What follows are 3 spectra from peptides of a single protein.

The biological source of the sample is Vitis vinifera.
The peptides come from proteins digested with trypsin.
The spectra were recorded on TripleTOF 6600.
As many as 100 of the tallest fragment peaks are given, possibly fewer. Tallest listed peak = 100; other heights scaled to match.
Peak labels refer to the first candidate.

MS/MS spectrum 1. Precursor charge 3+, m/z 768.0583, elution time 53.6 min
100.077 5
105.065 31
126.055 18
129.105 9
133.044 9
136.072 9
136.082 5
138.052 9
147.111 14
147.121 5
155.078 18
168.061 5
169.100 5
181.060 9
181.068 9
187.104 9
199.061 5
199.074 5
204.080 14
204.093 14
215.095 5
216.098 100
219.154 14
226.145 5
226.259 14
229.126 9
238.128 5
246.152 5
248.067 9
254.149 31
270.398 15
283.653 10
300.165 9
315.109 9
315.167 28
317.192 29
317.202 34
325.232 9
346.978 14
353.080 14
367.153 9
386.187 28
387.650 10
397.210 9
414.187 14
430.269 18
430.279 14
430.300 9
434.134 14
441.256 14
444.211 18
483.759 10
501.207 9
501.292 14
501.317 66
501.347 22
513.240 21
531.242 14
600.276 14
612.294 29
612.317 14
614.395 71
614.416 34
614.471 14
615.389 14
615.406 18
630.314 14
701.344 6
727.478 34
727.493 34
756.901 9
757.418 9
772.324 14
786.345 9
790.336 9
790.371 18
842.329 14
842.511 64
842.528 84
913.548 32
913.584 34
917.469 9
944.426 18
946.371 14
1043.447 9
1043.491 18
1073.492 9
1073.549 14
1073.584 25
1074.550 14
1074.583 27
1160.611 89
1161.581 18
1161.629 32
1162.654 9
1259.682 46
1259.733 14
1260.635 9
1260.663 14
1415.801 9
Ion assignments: y2 +AR = 246.152, y3 +A = 317.192, y4 +I = 430.279, y5 +A = 501.317, y6 +I = 614.395, y7 +I = 727.478, y8 +D = 842.511, y9 +A = 913.548, y10 +C[Carbamidomethyl] = 1073.584, y11 +S = 1160.611, y12 +V = 1259.682, y14 +GV = 1415.801, y15++ +P = 756.901, b2 +SQ = 216.098, b3 +V = 315.167, b4 +E = 444.211, b5 +S = 531.242, b6 +V = 630.314, b7 +C[Carbamidomethyl] = 790.336, b9 +PG = 944.426, b10 +V = 1043.491, y2-NH3 = 229.126, y3-NH3 = 300.165, b2-NH3 = 199.074, b5-H2O = 513.240, b6-H2O = 612.294, b7-H2O = 772.324, internal-PG = 155.078, internal-SV-H2O = 169.100, internal-SV = 187.104, internal-SC[Carbamidomethyl] = 248.067, internal-PGV = 254.149, internal-C[Carbamidomethyl]PG = 315.109, internal-VC[Carbamidomethyl]PG = 414.187, internal-SC[Carbamidomethyl]AD = 434.134, internal-PGVVSC[Carbamidomethyl] = 600.276, immonium C(cam) = 133.044, y6 M+1 = 615.389, y10 M+1 = 1074.583, y11 M+1 = 1161.629
Match: SQVESVC[Carbamidomethyl]PGVVSC[Carbamidomethyl]ADIIAIAAR
Reliability: 0.99

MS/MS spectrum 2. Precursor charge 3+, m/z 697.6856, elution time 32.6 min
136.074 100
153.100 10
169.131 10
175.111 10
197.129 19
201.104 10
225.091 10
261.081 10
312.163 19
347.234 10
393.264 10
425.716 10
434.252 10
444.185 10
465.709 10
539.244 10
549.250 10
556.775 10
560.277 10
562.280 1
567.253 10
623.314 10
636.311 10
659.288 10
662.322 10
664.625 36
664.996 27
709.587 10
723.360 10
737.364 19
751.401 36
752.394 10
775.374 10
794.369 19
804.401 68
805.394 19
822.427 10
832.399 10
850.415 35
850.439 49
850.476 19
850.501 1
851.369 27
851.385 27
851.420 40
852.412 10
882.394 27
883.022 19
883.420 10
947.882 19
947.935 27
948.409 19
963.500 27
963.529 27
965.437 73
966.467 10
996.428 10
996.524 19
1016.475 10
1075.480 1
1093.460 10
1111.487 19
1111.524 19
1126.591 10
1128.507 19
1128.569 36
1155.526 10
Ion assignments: y3 +TVK = 347.234, y4 +S = 434.252, y7 +STD = 737.364, y8 +G = 794.369, y9 +G = 851.420, y10 +N = 965.437, y11 +Y = 1128.507, b6 = 623.314, b6++ = 312.163, b7 +Q = 751.401, b8 +V = 850.439, b8++ = 425.716, b9 +L = 963.529, b10 +Y = 1126.591, y10-NH3 = 948.409, y11-NH3 = 1111.487, y13-NH3++ = 662.322, b2-H2O = 153.100, b8-H2O = 832.399, immonium Y = 136.074, b7 M+1 = 752.394, y9 M+1 = 852.412
Match: GLLHSDQVLYNGGSTDSTVK
Reliability: 0.99

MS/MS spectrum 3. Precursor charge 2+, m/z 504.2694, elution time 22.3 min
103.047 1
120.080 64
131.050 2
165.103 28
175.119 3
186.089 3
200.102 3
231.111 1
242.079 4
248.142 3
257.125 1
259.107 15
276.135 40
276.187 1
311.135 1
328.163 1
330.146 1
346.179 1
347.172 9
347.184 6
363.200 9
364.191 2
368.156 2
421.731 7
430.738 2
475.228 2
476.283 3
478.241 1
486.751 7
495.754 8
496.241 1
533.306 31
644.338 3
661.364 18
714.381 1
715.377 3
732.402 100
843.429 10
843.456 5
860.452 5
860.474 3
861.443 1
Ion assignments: y1 +R = 175.119, y3 +ST = 363.200, y4 +L = 476.283, y5 +G = 533.306, y6 +Q = 661.364, y7 +A = 732.402, y8 +Q = 860.452, y8++ = 430.738, b2 +FQ = 276.135, b3 +A = 347.172, b4 +Q = 475.228, y6-NH3 = 644.338, y7-NH3 = 715.377, y8-NH3 = 843.429, y8-H2O++ = 421.731, b2-NH3 = 259.107, b3-NH3 = 330.146, a2 = 248.142, p-NH3++ = 495.754, internal-QG = 186.089, internal-QA = 200.102, internal-AQG = 257.125, internal-QAQ = 328.163, immonium F = 120.080, y8 M+1 = 861.443
Match: FQAQGLSTR
Reliability: 0.99

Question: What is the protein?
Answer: Peroxidase 4 (GSVIVT00023967001, A7NY33).

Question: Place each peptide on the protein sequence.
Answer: SQVESVCPGVVSCADIIAIAAR (110-131), FQAQGLSTR (177-185), GLLHSDQVLYNGGSTDSTVK (261-280).

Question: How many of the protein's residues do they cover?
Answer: Covered: 51 of 321 residues = 16%.